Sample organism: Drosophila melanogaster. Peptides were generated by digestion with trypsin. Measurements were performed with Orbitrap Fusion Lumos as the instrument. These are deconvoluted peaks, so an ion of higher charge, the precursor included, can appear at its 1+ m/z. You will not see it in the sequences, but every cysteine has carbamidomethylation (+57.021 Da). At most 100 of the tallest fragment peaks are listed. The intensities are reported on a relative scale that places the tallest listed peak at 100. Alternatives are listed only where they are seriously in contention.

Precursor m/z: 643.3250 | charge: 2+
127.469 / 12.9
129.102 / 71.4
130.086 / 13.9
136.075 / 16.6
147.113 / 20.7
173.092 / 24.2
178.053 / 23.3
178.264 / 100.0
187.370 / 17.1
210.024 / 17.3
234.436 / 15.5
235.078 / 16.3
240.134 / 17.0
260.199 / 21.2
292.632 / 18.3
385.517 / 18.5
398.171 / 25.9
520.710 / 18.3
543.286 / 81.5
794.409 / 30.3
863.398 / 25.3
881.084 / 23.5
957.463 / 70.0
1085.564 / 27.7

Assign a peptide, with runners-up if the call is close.
AEKYQNEYIK, probability 99%

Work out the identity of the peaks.
129.102 = y1-H2O, 130.086 = y1-NH3, 136.075 = immonium Y, 147.113 = y1, 173.092 = a2, 260.199 = y2, 543.286 = y8++, 794.409 = y6, 863.398 = b7, 957.463 = y7, 1085.564 = y8